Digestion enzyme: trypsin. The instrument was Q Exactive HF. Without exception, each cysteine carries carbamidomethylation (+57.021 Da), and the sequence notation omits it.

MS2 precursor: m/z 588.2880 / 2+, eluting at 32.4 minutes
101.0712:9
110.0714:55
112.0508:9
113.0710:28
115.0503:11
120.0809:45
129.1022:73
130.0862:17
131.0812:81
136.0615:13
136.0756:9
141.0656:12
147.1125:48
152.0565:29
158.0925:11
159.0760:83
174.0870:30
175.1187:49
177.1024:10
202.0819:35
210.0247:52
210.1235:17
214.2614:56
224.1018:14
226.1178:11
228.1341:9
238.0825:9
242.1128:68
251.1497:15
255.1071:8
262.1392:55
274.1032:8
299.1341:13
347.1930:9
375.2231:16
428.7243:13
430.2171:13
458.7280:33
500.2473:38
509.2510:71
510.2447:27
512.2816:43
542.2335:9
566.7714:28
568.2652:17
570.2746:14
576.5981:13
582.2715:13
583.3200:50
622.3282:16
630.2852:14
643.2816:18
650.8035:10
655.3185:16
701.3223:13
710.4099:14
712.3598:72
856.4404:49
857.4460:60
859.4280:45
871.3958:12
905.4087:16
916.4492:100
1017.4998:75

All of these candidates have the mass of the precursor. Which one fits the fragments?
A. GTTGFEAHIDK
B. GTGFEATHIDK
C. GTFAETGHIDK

Option: A; peptide: GTTGFEAHIDK.

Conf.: almost certain
Peak labels:
y(1): 147.1125
y(2): 262.1392
y(3): 375.2231
y(4): 512.2816
y(5): 583.3200
y(6): 712.3598
y(7): 859.4280
y(7) 2+: 430.2171
y(8): 916.4492
y(8) 2+: 458.7280
y(9): 1017.4998
y(9) 2+: 509.2510
b(2): 159.0760
y(1)-H2O: 129.1022
y(1)-NH3: 130.0862
y(9)-H2O 2+: 500.2473
b(2)-H2O: 141.0656
b(3)-H2O: 242.1128
b(4)-H2O: 299.1341
a(2): 131.0812
int. HI: 251.1497
imm. H: 110.0714
imm. F: 120.0809